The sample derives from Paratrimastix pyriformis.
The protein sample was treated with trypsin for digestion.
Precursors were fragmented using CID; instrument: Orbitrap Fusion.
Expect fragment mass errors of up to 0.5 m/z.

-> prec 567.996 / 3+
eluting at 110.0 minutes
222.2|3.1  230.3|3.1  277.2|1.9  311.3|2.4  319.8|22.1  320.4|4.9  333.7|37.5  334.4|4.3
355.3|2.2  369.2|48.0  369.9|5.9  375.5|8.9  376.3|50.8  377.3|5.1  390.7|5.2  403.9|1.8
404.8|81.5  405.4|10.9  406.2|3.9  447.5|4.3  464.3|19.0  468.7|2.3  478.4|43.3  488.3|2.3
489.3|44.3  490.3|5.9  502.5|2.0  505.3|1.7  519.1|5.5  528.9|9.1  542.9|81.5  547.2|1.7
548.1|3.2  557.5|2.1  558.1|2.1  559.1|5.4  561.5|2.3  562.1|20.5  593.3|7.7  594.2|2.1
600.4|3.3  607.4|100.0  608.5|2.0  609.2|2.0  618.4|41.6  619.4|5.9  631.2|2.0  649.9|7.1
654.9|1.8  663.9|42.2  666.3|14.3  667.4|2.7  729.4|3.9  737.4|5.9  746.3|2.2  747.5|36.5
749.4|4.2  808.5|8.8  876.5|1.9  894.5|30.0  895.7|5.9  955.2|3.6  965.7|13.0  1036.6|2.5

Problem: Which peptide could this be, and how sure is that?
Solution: [TMT6plex]-IWHAAFEELK[TMT6plex]
Estimated confidence: 0.99
Close rivals: none close

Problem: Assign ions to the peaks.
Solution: y1 = 376.3 | y2 = 489.3 | y3 = 618.4 | y4 = 747.5 | y5 = 894.5 | y6 = 965.7 | y7 = 1036.6 | y7++ = 519.1 | b3 = 666.3 | b3++ = 333.7 | b4 = 737.4 | b4++ = 369.2 | b5 = 808.5 | b5++ = 404.8 | b6++ = 478.4 | b7++ = 542.9 | b8++ = 607.4 | b9++ = 663.9 | y3-H2O = 600.4 | y4-H2O = 729.4 | prec-H2O+++ = 562.1 | y1 iso1 = 377.3 | y2 iso1 = 490.3 | y3 iso1 = 619.4 | b3 iso1 = 667.4

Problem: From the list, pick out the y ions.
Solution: y1, y2, y3, y4, y5, y6 and y7.

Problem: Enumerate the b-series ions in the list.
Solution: b3, b4, b5, b6, b7, b8 and b9.

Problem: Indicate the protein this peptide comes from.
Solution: Actin (PAPYR_6621, A0ABQ8UHA1), residues 90 to 99.

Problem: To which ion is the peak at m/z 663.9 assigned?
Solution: At m/z 663.9 the ion is b9++, which denotes the first 9 residues (IWHAAFEEL), charge 2+.